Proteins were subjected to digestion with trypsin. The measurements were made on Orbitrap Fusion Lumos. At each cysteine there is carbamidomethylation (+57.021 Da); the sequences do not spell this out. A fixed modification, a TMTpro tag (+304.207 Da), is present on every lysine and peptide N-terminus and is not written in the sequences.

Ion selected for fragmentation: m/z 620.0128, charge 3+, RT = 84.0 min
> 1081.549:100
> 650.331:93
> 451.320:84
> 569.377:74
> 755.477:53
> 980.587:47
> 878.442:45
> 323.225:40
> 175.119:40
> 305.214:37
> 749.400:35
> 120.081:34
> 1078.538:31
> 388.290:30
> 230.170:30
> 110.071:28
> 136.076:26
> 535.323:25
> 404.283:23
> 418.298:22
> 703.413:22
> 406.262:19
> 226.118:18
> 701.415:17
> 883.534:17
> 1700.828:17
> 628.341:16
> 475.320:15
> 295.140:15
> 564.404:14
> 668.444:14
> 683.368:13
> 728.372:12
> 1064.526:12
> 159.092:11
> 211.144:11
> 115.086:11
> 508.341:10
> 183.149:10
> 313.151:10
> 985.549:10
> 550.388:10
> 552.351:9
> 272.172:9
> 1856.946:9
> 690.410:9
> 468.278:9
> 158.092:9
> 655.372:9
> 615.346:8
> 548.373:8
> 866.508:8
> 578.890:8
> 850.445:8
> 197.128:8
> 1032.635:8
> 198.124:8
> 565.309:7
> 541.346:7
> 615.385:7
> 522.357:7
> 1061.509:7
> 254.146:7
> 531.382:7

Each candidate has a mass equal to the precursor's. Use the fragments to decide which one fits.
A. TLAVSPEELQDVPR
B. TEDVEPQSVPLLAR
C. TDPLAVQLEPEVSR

TEDVEPQSVPLLAR (B).

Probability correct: 0.99
Ion assignments: y1+ at 175.119; y5+ at 569.377; y6+ at 668.444; y7+ at 755.477; y8+ at 883.534; y9+ at 980.587; b1+ at 406.262; b3+ at 650.331; b4+ at 749.400; b5+ at 878.442; y1-NH3+ at 158.092; y5-NH3+ at 552.351; y8-NH3+ at 866.508; a5+ at 850.445; int(PQS-H2O) at 295.140; int(PQS) at 313.151; whole tag at 305.214